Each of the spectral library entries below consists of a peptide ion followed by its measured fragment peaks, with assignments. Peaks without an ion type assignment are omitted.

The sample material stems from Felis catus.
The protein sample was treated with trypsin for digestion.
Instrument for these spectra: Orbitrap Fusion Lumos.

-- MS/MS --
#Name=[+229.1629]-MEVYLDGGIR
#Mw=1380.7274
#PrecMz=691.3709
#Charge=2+
M/Z,Relative,ion
158.09,70,y1-NH3
175.12,278,y1
230.17,483,tag ion
271.18,52,y2-NH3
333.21,80,a1
361.21,99,b1
385.22,46,y4-NH3
402.24,999,y4
490.25,284,b2
561.32,86,a3
589.32,267,b3
630.36,50,y6
682.36,81,precursor-H2O(2+)
752.38,302,b4
793.42,60,y7
865.46,118,b5
892.48,141,y8
980.49,496,b6
1021.53,154,y9
1094.53,284,b8
Estimated probability: 99%

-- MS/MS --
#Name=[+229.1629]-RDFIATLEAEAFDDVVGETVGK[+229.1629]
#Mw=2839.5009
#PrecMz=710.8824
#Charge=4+
M/Z,Relative,ion
102.05,47,immonium E
120.08,124,immonium F
230.17,65,tag ion
376.28,95,y1
378.13,58,internal FDD
433.30,608,y2
501.30,40,b2
532.37,150,y3
588.33,175,b8(2+)
623.85,121,b9(2+)
633.41,132,y4
688.38,378,b10(2+)
723.89,335,b11(2+)
797.43,38,b12(2+)
801.47,45,y6-H2O
819.48,210,y6
854.94,117,b13(2+)
903.45,39,b14-H2O(2+)
912.45,999,b14(2+)
918.54,35,y7
961.99,178,b15(2+)
1011.52,47,b16(2+)
1040.04,40,b17(2+)
1175.65,67,b8
Estimated probability: 99%

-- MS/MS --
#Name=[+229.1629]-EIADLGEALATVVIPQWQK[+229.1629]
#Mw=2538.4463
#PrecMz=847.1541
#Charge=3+
M/Z,Relative,ion
102.05,55,immonium E
187.07,128,internal AD
201.12,31,internal TV
226.12,110,internal PQ
230.17,90,tag ion
258.11,30,internal GEA
339.20,36,internal IPQ
376.27,173,y1
458.27,84,y5(2+)
472.30,33,b2
504.33,126,y2
543.33,47,b3
658.36,226,b4
690.41,272,y3
771.44,236,b5
801.45,32,y4-NH3
818.47,48,y4
828.46,196,b6
915.52,999,y5
957.51,309,b7
1028.54,556,b8
1127.67,140,y7
1141.63,99,b9
1212.66,56,b10
1295.70,107,b11-H2O
1313.71,28,b11
Estimated probability: 99%

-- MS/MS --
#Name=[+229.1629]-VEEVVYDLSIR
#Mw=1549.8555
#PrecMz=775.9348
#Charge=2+
M/Z,Relative,ion
136.08,137,immonium Y
158.09,94,y1-NH3
175.12,358,y1
230.17,631,tag ion
271.18,124,y2-NH3
279.10,78,internal YD
288.20,93,y2
301.24,197,a1
329.24,194,b1
458.28,231,b2
488.32,999,y4
587.32,316,b3
686.39,455,b4
766.41,102,y6
766.93,100,precursor-H2O(2+)
785.46,488,b5
865.47,80,y7
948.52,136,b6
964.54,150,y8
1063.55,649,b7
1093.58,202,y9
1176.63,84,b8
1222.63,285,y10
1245.65,94,b9-H2O
1263.66,109,b9
Estimated probability: 99%